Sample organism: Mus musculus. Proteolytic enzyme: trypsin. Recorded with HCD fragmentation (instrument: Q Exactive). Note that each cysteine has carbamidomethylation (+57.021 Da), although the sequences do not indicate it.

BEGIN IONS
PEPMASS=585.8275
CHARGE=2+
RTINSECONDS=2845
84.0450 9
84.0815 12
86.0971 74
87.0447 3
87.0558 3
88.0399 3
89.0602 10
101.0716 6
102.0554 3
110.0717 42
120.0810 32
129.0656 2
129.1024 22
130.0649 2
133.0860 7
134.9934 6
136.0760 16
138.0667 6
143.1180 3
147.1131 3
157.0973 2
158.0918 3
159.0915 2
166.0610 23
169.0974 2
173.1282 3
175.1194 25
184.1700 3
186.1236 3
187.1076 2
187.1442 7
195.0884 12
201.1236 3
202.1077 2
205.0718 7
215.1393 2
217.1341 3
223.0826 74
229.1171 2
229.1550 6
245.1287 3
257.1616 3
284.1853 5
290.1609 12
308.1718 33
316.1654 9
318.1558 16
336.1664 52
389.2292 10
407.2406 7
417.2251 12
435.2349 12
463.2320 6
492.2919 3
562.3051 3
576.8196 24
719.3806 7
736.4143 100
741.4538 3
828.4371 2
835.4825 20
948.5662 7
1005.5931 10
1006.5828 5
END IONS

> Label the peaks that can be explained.
175.1194 y1, 492.2919 y4, 736.4143 y6, 835.4825 y7, 948.5662 y8, 1005.5931 y9, 166.0610 b1, 223.0826 b2, 336.1664 b3, 435.2349 b4, 158.0918 y1-NH3, 257.1616 y2-NH3, 719.3806 y6-NH3, 205.0718 b2-H2O, 318.1558 b3-H2O, 417.2251 b4-H2O, 138.0667 a1, 195.0884 a2, 308.1718 a3, 407.2406 a4, 576.8196 parent-H2O²⁺, 217.1341 int(PF-CO), 245.1287 int(PF), 316.1654 int(PFA), 463.2320 int(PFAF), 562.3051 int(PFAFV), 86.0971 Imm-L/I, 110.0717 Imm-H, 120.0810 Imm-F

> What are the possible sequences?
[+27.9949]-HGLVPFAFVR
Chance of being right: 85%

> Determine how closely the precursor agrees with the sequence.
m/z (calc) = 585.8246; error = +5.0 ppm.